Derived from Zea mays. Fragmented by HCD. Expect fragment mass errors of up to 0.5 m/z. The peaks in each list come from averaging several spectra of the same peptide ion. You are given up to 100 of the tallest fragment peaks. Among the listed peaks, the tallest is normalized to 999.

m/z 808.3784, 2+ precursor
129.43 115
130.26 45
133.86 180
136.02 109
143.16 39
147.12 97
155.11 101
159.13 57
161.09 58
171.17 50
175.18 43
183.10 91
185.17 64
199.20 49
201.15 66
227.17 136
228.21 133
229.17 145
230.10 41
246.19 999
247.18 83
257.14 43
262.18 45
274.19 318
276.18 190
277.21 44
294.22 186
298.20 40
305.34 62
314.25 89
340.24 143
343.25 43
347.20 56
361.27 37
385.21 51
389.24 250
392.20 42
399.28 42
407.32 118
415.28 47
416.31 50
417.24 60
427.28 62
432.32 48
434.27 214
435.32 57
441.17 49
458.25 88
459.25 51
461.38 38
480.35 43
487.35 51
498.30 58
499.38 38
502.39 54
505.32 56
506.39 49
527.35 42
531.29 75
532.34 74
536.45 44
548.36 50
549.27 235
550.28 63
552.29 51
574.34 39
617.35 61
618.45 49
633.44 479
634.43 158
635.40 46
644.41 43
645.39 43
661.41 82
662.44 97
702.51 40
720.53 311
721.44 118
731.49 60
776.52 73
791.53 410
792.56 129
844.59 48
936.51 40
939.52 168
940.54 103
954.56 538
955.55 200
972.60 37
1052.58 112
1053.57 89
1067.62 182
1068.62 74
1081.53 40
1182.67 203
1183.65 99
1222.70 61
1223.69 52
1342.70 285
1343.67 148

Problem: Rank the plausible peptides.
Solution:
  C[+57.0215]LC[+57.0215]DLYASPEIFK [99%]

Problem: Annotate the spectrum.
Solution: y1 = 147.12, y2 = 294.22, y3 = 407.32, y4 = 536.45, y5 = 633.44, y6 = 720.53, y7 = 791.53, y8 = 954.56, y9 = 1067.62, y10 = 1182.67, y11 = 1342.70, b2 = 274.19, b3 = 434.27, b4 = 549.27, b5 = 662.44, y2-H2O = 276.18, y3-H2O = 389.24, y6-H2O = 702.51, y8-H2O = 936.51, b3-H2O = 416.31, b4-H2O = 531.29, b5-H2O = 644.41, a2 = 246.19, imm(Y) = 136.02, b3 M+1 = 435.32, b4 M+1 = 550.28, y5 M+1 = 634.43, y6 M+1 = 721.44, y7 M+1 = 792.56, y8 M+1 = 955.55, y9 M+1 = 1068.62, y10 M+1 = 1183.65, y11 M+1 = 1343.67

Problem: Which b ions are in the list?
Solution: b2, b3, b4 and b5.